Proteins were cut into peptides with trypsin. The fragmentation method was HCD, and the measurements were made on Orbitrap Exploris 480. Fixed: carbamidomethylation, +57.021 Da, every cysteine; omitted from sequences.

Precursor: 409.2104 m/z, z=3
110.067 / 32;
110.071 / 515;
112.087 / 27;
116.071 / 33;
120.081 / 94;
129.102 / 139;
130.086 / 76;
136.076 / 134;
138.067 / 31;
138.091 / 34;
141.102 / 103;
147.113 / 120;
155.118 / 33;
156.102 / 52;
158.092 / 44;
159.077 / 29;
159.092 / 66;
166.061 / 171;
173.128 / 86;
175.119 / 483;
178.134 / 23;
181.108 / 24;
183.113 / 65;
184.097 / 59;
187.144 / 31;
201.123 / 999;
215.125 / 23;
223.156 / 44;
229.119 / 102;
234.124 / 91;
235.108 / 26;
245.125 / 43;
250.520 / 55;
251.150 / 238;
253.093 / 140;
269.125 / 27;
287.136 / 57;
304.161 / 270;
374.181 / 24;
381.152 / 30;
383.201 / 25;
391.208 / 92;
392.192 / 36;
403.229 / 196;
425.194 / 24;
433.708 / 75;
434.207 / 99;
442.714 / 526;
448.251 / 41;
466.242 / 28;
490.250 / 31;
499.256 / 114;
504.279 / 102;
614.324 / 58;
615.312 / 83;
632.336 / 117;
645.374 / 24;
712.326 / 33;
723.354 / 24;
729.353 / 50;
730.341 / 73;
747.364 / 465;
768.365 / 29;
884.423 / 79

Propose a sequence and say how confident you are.
DLIHDQTVER, secure, 99%

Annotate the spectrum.
175.119 [y1], 304.161 [y2], 403.229 [y3], 504.279 [y4], 632.336 [y5], 747.364 [y6], 374.181 [y6++], 884.423 [y7], 442.714 [y7++], 499.256 [y8++], 229.119 [b2], 158.092 [y1-NH3], 287.136 [y2-NH3], 614.324 [y5-H2O], 615.312 [y5-NH3], 729.353 [y6-H2O], 730.341 [y6-NH3], 433.708 [y7-H2O++], 490.250 [y8-H2O++], 201.123 [a2], 223.156 [internal IH-CO], 251.150 [internal IH], 253.093 [internal HD], 381.152 [internal HDQ], 110.071 [H immonium], 112.087 [R-NH3 immonium]

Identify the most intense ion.
The peak at m/z 201.123 comes from a2, that is, the first 2 residues (DL), charge 1+, minus CO.

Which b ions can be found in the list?
b2.